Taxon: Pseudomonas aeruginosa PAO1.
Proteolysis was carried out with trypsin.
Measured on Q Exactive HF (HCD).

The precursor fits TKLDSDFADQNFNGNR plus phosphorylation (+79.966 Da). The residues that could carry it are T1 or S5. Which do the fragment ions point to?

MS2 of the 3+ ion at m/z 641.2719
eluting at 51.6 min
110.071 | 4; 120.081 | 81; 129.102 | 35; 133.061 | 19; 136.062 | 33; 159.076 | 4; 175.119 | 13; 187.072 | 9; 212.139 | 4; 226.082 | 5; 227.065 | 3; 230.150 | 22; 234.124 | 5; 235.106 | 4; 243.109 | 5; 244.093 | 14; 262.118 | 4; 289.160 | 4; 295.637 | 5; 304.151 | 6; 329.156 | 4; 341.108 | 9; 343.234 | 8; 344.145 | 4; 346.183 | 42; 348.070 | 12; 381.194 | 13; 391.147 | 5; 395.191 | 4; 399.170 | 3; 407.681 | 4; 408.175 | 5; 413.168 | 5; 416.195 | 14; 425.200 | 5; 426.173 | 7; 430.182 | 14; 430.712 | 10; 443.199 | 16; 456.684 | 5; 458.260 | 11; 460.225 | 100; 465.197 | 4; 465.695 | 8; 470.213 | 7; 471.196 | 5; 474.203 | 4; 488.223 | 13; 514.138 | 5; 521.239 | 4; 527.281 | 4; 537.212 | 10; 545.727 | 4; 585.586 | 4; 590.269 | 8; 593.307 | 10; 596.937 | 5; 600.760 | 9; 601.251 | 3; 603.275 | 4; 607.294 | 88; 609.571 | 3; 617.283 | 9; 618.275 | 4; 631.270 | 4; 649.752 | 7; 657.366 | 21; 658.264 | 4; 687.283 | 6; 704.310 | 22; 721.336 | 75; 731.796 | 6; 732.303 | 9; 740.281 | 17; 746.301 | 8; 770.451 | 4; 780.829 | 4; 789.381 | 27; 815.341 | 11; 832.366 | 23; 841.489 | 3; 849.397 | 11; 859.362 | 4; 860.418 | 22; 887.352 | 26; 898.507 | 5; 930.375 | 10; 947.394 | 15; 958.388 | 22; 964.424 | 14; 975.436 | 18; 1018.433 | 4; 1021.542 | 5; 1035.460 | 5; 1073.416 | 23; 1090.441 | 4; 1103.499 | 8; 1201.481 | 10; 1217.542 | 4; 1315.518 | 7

S5 accounts for b2 at 230.150, b3 at 343.234 and b4 at 458.260, which T1 cannot do. S5 is the modified position, so the peptide reads TKLDS[Phospho]DFADQNFNGNR.

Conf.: 95%
Ions assigned:
120.081  imm(F)
159.076  int(AD-CO)
175.119  y1
187.072  int(AD)
212.139  b2-H2O
230.150  b2
234.124  int(NF-CO)
243.109  int(QN)
244.093  int(DQ)
262.118  int(NF)
289.160  y2
295.637  y5-NH3++
304.151  y5++
329.156  y3-NH3
343.234  b3
346.183  y3
395.191  b7-H3PO4++
425.200  y7++
430.712  b8-H3PO4++
443.199  y4-NH3
458.260  b4
460.225  y4
474.203  y8-NH3++
488.223  b9-H3PO4++
527.281  b5-H3PO4
537.212  b9++
590.269  y5-NH3
607.294  y5
649.752  b11-NH3++
658.264  b11++
704.310  y6-NH3
721.336  y6
731.796  b12++
732.303  b12++ M+1
740.281  b6
789.381  b7-H3PO4
832.366  y7-NH3
849.397  y7
859.362  a7
860.418  b8-H3PO4
887.352  b7
947.394  y8-NH3
958.388  b8
964.424  y8
975.436  b9-H3PO4
1018.433  y9-NH3
1035.460  y9
1073.416  b9
1103.499  b10-H3PO4
1201.481  b10
1217.542  b11-H3PO4
1315.518  b11